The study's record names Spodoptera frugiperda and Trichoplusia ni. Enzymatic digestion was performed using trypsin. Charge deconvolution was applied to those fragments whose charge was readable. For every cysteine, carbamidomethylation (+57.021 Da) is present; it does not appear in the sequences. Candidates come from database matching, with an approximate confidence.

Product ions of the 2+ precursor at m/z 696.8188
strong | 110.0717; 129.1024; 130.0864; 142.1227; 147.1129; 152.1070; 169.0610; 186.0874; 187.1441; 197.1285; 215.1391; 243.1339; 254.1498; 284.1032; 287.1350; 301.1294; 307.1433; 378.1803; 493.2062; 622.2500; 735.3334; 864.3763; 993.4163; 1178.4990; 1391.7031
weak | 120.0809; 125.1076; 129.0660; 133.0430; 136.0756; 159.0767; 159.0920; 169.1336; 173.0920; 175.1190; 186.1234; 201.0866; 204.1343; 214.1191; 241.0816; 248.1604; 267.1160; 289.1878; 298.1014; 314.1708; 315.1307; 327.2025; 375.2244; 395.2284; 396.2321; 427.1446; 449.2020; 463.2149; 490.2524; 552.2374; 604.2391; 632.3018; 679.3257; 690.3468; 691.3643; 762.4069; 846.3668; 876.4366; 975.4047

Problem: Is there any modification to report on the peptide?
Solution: Modifications to report: none.

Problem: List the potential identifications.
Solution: LTGQEEIEDACK (confidence 0.99)

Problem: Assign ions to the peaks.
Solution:
- y1+, 147.1129
- y2+, 307.1433
- y3+, 378.1803
- y4+, 493.2062
- y5+, 622.2500
- y6+, 735.3334
- y7+, 864.3763
- y8+, 993.4163
- y10+, 1178.4990
- b2+, 215.1391
- y1-H2O+, 129.1024
- y1-NH3+, 130.0864
- y5-H2O+, 604.2391
- y7-H2O+, 846.3668
- y8-H2O+, 975.4047
- y9-H2O++, 552.2374
- b2-H2O+, 197.1285
- b3-H2O+, 254.1498
- a2+, 187.1441
- int(TG), 159.0767
- int(GQ), 186.0874
- int(EI), 243.1339
- int(TGQ), 287.1350
- int(GQE), 315.1307
- immonium C(cam), 133.0430

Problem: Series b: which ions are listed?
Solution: b2.

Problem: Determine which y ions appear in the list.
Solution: y1, y2, y3, y4, y5, y6, y7, y8 and y10.

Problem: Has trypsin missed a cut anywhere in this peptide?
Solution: None were missed.

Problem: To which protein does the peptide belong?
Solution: RNA helicase (LOC118278705, A0A9R0ESP0, Spodoptera frugiperda), residues 296 to 307; it is shared, with other genes numbering 2.